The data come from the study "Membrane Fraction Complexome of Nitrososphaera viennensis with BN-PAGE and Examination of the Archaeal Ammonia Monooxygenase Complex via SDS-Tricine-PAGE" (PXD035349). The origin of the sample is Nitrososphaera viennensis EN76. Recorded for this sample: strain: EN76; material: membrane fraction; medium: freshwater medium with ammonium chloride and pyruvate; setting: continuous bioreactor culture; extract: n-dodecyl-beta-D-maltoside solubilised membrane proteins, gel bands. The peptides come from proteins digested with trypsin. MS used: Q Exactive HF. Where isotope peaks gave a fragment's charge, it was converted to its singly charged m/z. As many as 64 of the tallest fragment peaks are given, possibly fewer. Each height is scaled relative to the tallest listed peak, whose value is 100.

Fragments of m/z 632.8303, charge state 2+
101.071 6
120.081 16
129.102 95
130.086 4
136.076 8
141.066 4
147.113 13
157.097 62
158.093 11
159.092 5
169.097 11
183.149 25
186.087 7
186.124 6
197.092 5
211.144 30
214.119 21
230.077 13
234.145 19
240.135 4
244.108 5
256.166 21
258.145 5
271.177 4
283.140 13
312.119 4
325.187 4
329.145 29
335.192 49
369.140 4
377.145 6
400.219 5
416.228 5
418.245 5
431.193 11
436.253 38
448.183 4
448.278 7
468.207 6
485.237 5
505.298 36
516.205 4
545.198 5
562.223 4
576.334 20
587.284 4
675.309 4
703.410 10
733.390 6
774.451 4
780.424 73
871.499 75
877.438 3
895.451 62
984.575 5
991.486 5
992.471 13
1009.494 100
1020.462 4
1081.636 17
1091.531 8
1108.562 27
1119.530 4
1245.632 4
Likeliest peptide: GVVNDFGAGITSK - 99%
Modified residues: none | Chemical formula: C55H89N15O19 | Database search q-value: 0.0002 | Source protein: Peptide/opine/nickel ABC uptake transporter, substrate-binding protein (NVIE_016160, A0A060HK31) | Residues: 371-383 | Neutral mass: 1263.646 Da | Order taken from the database: G1-V2, F6-G7
Peaks accounted for: y1 (147.113) | y2 (234.145) | y3 (335.192) | y4 (448.278) | y5 (505.298) | y6 (576.334) | y8 (780.424) | y9 (895.451) | y10 (1009.494) | y11 (1108.562) | b2 (157.097) | b3 (256.166) | b5 (485.237) | y1-NH3 (130.086) | y9-H2O (877.438) | y10-H2O (991.486) | y10-NH3 (992.471) | y11-NH3 (1091.531) | b5-NH3 (468.207) | a2 (129.102) | internal GAG (186.087) | internal VN-CO (186.124) | internal VN (214.119) | internal ND (230.077) | internal VND (329.145) | internal NDF (377.145) | immonium F (120.081)